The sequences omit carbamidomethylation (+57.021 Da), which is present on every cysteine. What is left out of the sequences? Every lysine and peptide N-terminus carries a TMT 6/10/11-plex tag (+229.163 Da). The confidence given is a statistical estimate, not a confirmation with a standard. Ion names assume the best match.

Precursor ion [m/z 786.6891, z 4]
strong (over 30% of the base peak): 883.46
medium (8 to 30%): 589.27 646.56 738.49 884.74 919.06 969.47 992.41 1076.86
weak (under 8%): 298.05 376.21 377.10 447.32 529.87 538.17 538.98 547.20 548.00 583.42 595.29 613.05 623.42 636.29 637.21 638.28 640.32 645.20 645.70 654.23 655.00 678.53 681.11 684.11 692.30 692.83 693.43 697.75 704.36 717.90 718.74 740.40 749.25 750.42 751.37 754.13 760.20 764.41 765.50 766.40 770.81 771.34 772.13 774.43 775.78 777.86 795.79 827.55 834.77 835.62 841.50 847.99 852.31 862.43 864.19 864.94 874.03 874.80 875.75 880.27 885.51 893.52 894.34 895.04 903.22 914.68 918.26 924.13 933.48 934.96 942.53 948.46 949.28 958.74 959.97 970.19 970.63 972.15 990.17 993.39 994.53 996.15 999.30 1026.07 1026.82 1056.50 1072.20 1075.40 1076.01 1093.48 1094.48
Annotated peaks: y4 at 750.42, y14++ at 883.46, y14+++ at 589.27, y15++ at 919.06, y16++ at 969.47, y18++ at 1076.86, b3 at 636.29, b4 at 764.41, b5 at 893.52, b6 at 992.41, b7 at 1093.48, b11++ at 738.49, b3 M+1 at 637.21, b5 M+1 at 894.34, b6 M+1 at 993.39
Hits:
* MFQQEVTITAPN(+0.98)GLHTRPAAQFVK 0.75
* MFQQEVTITAPNGLHTRPAAQ(+0.98)FVK 0.15
The peaks do not settle the modification site.
From protein: Phosphocarrier protein HPr (ptsH, P0AA06)
Location: 1-24

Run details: Material from Escherichia coli was analysed. Protein cleavage by trypsin. Setup: Orbitrap Fusion, CID. Fragment masses are of low resolution, good to about 0.5 m/z.